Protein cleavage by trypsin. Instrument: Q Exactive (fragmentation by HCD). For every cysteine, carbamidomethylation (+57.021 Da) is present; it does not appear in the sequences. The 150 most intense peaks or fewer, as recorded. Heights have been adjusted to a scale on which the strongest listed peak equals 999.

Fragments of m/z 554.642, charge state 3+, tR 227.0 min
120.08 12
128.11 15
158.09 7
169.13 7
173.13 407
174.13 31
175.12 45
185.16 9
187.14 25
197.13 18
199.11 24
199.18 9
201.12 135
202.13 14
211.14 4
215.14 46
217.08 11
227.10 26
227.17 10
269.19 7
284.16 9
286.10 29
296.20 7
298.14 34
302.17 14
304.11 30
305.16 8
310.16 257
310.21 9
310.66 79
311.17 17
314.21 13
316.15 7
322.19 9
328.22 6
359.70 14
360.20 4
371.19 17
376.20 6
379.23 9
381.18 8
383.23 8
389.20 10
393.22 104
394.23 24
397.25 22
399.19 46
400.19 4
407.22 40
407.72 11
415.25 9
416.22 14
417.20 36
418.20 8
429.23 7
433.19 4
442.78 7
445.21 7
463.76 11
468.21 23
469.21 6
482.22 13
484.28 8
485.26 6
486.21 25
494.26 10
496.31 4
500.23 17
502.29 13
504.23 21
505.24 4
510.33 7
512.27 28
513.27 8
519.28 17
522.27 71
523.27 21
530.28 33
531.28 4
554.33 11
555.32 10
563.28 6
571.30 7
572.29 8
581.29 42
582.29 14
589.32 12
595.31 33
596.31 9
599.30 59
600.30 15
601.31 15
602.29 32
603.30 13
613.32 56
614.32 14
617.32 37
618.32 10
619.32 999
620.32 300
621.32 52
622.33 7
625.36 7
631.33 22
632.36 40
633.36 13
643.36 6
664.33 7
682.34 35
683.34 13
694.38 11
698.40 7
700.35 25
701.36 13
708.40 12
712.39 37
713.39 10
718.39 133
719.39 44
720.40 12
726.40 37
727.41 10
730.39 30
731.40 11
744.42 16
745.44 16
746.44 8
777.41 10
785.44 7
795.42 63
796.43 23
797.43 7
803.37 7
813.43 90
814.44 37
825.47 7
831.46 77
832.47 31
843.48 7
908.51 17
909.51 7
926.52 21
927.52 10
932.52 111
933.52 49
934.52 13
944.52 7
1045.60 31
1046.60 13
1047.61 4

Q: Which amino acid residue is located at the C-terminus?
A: Arginine, written R.

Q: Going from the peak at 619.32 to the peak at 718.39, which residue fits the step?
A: Measured gap 99.07 versus residue mass 99.07: a match to valine (V).

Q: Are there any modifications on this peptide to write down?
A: None.

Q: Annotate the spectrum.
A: 619.32 = y5; 173.13 = a2; 620.32 = y5 M+1; 310.16 = y5^2; 201.12 = b2; 718.39 = y6; 932.52 = y8; 393.22 = y3; 813.43 = b8-18; 310.66 = y5^2 M+1; 831.46 = parent^2; 522.27 = y4; 599.30 = b6-18; 621.32 = y5 M+2; 933.52 = y8 M+1; 399.19 = b4-18; 215.14 = int(IT); 175.12 = y1; 719.39 = y6 M+1; 814.44 = b8-18 M+1; 712.39 = b7-18; 617.32 = b6; 417.20 = b4; 298.14 = int(PEA); 602.29 = y5-17; 174.13 = a2 M+1; 1045.60 = y9; 730.39 = b7; 304.11 = int(TDS); 286.10 = int(TDS-18); 227.10 = int(PE); 486.21 = b5-18; 187.14 = int(IT-28); 394.23 = y3 M+1; 199.11 = int(PE-28); 523.27 = y4 M+1; 504.23 = b5; 926.52 = b9-18; 197.13 = int(VP); 311.17 = y5^2 M+2; 600.30 = b6-18 M+1; 302.17 = b3; 359.70 = y6^2; 202.13 = b2 M+1; 934.52 = y8 M+2; 314.21 = int(SLI); 603.30 = y5-17 M+1; 1046.60 = y9 M+1; 589.32 = a6; 120.08 = immonium F; 731.40 = b7 M+1; 217.08 = int(TD); 389.20 = a4; 618.32 = b6 M+1; 713.39 = b7-18 M+1; 927.52 = b9-18 M+1; 227.17 = int(LI); 199.18 = int(LI-28); 322.19 = y2; 284.16 = b3-18; 415.25 = int(SLIT); 310.21 = int(LVP); 305.16 = y2-17; 418.20 = b4 M+1; 622.33 = y5 M+3; 316.15 = int(DSL); 445.21 = int(PEAF); 944.52 = b9; 158.09 = y1-17; 296.20 = int(SLI-18); 169.13 = int(VP-28); 429.23 = int(DSLI); 376.20 = y3-17; 328.22 = int(LIT); 1047.61 = y9 M+2; 400.19 = b4-18 M+1; 360.20 = y6^2 M+1; 505.24 = y4-17

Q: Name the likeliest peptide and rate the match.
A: SITDSLITLVPEAFR
Est. probability: 99%

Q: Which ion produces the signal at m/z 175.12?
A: m/z 175.12, ion y1, the last residue (R), charge 1+.